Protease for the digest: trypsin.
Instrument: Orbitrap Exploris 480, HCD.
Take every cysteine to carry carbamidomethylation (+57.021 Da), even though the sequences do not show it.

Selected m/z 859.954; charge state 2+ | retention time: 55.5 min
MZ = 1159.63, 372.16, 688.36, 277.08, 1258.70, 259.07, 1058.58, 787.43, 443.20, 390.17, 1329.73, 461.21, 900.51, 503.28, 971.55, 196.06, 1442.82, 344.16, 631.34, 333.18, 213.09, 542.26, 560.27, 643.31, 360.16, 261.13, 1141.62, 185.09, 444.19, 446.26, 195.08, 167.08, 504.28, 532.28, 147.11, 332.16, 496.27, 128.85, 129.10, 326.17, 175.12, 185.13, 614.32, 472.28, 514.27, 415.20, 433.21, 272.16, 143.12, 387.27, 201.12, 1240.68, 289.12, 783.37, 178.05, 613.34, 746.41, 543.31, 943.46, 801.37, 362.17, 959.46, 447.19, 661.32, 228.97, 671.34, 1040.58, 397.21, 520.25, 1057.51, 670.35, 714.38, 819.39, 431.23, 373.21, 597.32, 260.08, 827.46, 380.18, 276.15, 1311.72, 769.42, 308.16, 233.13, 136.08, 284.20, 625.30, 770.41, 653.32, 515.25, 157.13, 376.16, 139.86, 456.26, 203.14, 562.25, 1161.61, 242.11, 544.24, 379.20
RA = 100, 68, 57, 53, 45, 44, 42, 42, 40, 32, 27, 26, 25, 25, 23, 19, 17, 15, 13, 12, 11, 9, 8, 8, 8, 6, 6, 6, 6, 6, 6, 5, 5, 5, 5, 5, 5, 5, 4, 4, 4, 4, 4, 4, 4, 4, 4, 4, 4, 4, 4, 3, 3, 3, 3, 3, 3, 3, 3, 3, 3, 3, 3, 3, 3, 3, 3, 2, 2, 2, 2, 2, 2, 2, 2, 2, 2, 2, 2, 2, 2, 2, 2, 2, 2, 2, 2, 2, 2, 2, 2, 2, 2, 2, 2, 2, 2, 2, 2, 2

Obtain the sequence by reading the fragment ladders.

For the precursor at m/z 859.954 in charge state 2+, the neutral mass is 1717.893 Da.

From a start of water plus a proton (19.018), the y ions read from the C-terminal end:
y1 147.11: +128.09 = K
y2 276.15: +129.04 = E
y3 333.18: +57.03 = G
y4 446.26: +113.08 = L/I
y5 503.28: +57.02 = G
y6 631.34: +128.06 = Q
y7 688.36: +57.02 = G
y8 787.43: +99.07 = V
y9 900.51: +113.08 = L/I
y10 971.55: +71.04 = A
y11 1058.58: +87.03 = S
y12 1159.63: +101.05 = T
y13 1258.70: +99.07 = V
y14 1329.73: +71.03 = A
y15 1442.82: +113.09 = L/I
The whole peptide (MH+) lies 276.08 above the last y ion, matching a mass that would fit E + M(+15.99)

Start at 1.007 (a proton) and follow the b series from the N-terminus:
b2 277.08: +276.07 = a mass that would fit E + M(+15.99)
b3 390.17: +113.09 = L/I
b4 461.21: +71.04 = A
b5 560.27: +99.06 = V
b6 661.32: +101.05 = T
b8 819.39: +158.07 = a mass that would fit A + S, or G + T

These singly charged ions give only part of the sequence: [gap 276.07]LAVTSALVGQGLGEK. Read L as L or I.

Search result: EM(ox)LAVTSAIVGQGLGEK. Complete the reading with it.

- EM(ox): calculated 276.078, observed 276.07
Calculated mass 1717.892 Da; observed 1717.893 Da.

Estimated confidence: secure
Peak labels:
147.11 y1
276.15 y2
333.18 y3
446.26 y4
503.28 y5
631.34 y6
688.36 y7
787.43 y8
900.51 y9
971.55 y10
1058.58 y11
1159.63 y12
1258.70 y13
1329.73 y14
1442.82 y15
277.08 b2
390.17 b3
461.21 b4
560.27 b5
661.32 b6
819.39 b8
129.10 y1-H2O
613.34 y6-H2O
614.32 y6-NH3
670.35 y7-H2O
671.34 y7-NH3
769.42 y8-H2O
770.41 y8-NH3
1040.58 y11-H2O
1141.62 y12-H2O
1240.68 y13-H2O
1311.72 y14-H2O
213.09 b2-CH4SO
259.07 b2-H2O
326.17 b3-CH4SO
372.16 b3-H2O
397.21 b4-CH4SO
443.20 b4-H2O
496.27 b5-CH4SO
542.26 b5-H2O
597.32 b6-CH4SO
643.31 b6-H2O
801.37 b8-H2O
362.17 a3
433.21 a4
532.28 a5
157.13 internal LA-CO
185.13 internal LA
201.12 internal VT
233.13 internal M(ox)L-CO
261.13 internal M(ox)L
272.16 internal AVT
284.20 internal LAV
332.16 internal M(ox)LA
373.21 internal TSAI
431.23 internal M(ox)LAV